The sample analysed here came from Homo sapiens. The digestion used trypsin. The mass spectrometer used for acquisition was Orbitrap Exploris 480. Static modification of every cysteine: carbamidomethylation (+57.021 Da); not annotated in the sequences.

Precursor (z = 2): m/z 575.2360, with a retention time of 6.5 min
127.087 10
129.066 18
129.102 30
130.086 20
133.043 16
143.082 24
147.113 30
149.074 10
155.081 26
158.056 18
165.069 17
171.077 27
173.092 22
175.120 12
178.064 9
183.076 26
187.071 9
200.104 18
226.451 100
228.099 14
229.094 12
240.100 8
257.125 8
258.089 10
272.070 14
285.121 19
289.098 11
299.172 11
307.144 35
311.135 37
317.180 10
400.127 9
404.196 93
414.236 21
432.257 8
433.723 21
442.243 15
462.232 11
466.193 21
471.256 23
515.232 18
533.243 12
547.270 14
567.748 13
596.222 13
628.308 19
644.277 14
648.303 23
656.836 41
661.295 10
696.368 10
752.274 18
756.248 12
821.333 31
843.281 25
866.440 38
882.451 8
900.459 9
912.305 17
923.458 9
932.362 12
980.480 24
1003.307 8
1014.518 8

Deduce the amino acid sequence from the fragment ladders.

Precursor: m/z 575.2360; charge: 2+; neutral mass: 1148.457 Da.

The y ladder begins at 19.018 (water plus a proton) and is read from the C-terminus:
y1 147.113: +128.095 = K
y2 307.144: +160.031 = C(+57.02)
y3 404.196: +97.052 = P
y4 533.243: +129.047 = E
y5 661.295: +128.052 = Q
y6 821.333: +160.038 = C(+57.02)
Beyond the last y ion, up to the whole peptide (MH+): 328.13 = a gap, left open

Sequence with mass gaps: [328.13]CQEPCK.

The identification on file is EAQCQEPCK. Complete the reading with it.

328.13: EAQ, 328.138 by calculation
The whole peptide comes to 1148.459 Da, against 1148.457 measured.

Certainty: confident, 99%
Assignments:
y1-H2O 129.102
y1-NH3 130.086
imm(C(cam)) 133.043
y1 147.113
a2 173.092
b2-H2O 183.076
y2 307.144
b3-H2O 311.135
y3 404.196
y7-H2O 2+ 466.193
y4-H2O 515.232
y4 533.243
y5-NH3 644.277
y5 661.295
y6 821.333
y7-NH3 932.362